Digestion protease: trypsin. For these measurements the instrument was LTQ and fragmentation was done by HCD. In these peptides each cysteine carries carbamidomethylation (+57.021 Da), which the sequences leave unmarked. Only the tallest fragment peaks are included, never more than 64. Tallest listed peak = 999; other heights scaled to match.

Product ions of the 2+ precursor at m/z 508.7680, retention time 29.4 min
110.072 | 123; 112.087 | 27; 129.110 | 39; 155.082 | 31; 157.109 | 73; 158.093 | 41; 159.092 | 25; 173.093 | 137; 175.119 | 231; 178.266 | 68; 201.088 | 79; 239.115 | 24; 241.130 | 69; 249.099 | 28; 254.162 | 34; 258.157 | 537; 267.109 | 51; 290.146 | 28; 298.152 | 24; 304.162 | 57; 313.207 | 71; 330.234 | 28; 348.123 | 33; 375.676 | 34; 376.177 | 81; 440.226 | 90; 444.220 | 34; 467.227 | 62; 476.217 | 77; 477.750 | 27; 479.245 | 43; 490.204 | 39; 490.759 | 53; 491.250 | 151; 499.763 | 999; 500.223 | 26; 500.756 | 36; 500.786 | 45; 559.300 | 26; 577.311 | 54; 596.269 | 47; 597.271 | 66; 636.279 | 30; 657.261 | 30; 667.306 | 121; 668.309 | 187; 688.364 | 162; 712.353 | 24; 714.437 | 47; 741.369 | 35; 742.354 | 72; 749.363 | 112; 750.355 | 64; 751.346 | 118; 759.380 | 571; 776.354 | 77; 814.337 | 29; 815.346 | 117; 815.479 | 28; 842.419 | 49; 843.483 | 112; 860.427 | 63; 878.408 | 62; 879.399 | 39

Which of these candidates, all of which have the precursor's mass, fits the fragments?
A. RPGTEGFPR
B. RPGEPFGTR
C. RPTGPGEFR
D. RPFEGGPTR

The answer is B, RPGEPFGTR. b and y ions matched in the spectrum: 4 for A, 7 for B, 4 for C and 5 for D.

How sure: 98%
Fragment assignments: imm. R-NH3 = 112.087; y1-H2O = 157.109; y1-NH3 = 158.093; y1 = 175.119; b2 = 254.162; y2-H2O = 258.157; b4 = 440.226; prec-H2O++ = 499.763; y5-H2O = 559.300; y5 = 577.311; b7 = 741.369; b8 = 842.419; y8 = 860.427
Looks chimeric with: AEM(+15.99)AEYER/2 at m/z 507.71, with b2 = 201.088; y2 = 304.162; b3 = 348.123; y3 = 467.227; y4 = 596.269; y5 = 667.306; y6 = 814.337